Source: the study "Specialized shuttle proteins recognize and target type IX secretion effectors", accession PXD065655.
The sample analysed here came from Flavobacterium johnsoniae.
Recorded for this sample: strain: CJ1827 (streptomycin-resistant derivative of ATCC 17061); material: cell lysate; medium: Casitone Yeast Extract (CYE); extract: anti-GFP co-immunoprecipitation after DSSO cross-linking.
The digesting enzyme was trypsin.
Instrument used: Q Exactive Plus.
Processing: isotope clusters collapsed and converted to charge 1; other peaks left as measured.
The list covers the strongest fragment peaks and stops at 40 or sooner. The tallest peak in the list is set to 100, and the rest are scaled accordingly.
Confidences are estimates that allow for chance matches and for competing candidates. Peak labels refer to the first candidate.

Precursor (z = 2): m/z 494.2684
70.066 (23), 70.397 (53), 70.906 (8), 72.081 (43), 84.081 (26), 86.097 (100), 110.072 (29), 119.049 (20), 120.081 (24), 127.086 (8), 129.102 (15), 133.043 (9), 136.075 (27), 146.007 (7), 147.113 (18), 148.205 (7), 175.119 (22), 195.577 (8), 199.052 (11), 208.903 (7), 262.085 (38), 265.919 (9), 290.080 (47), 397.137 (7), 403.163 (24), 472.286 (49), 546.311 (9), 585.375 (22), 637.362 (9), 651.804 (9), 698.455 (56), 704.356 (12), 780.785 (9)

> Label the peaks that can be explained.
175.119 [y1], 472.286 [y4], 585.375 [y5], 698.455 [y6], 290.080 [b2], 403.163 [b3], 133.043 [a1], 262.085 [a2], 70.066 [immonium P], 86.097 [immonium L/I]

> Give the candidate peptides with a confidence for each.
C(+57.02)ELISPIR
P(correct): 99%

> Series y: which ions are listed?
y1, y4, y5 and y6.